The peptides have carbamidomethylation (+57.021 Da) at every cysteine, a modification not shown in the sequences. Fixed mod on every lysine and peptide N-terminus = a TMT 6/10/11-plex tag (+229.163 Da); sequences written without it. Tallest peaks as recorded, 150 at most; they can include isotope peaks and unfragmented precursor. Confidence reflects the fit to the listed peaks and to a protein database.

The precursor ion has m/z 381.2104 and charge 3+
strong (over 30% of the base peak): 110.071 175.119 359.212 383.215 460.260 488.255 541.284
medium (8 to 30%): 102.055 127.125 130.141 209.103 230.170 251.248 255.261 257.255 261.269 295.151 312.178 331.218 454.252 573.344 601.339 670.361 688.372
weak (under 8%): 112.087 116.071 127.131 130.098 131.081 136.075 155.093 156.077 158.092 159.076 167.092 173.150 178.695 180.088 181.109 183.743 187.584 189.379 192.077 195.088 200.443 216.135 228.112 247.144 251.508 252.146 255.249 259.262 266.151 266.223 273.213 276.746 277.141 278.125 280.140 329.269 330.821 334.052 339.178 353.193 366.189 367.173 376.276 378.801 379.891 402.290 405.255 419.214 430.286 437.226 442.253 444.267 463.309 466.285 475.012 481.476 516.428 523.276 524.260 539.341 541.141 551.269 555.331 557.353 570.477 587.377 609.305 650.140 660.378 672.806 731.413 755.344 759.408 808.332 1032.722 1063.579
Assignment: EELSAAHR
Probability correct: 99%
PTMs: only the fixed ones
Molecular formula: C45[13C]4H81N14[15N]O16
Mass error: +0.3 ppm
Intensity explained: 74%
Protein: Enabled (MGAL_10B029525, A0A8B6FUH7)
Taxon: Mytilus galloprovincialis
Observed mass: 1140.609 Da
Order not shown by the fragments: none
Matched peaks:
m/z 175.119: y(1)
m/z 312.178: y(2)
m/z 383.215: y(3)
m/z 454.252: y(4)
m/z 541.284: y(5)
m/z 359.212: b(1)
m/z 488.255: b(2)
m/z 601.339: b(3)
m/z 688.372: b(4)
m/z 759.408: b(5)
m/z 158.092: y(1)-NH3
m/z 295.151: y(2)-NH3
m/z 366.189: y(3)-NH3
m/z 437.226: y(4)-NH3
m/z 523.276: y(5)-H2O
m/z 524.260: y(5)-NH3
m/z 670.361: b(4)-H2O
m/z 331.218: a(1)
m/z 460.260: a(2)
m/z 573.344: a(3)
m/z 660.378: a(4)
m/z 731.413: a(5)
m/z 131.081: internal SA-CO
m/z 159.076: internal SA
m/z 181.109: internal AH-CO
m/z 209.103: internal AH
m/z 280.140: internal AAH
m/z 367.173: internal SAAH
m/z 102.055: imm(E)
m/z 110.071: imm(H)
m/z 112.087: imm(R-NH3)
m/z 230.170: tag ion
m/z 127.125: reporter ion
m/z 127.131: reporter ion
m/z 130.141: reporter ion

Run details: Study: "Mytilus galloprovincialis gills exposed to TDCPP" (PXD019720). Sample species: Mytilus galloprovincialis. Proteins were proteolysed with trypsin. The instrument in this experiment was LTQ Orbitrap Elite.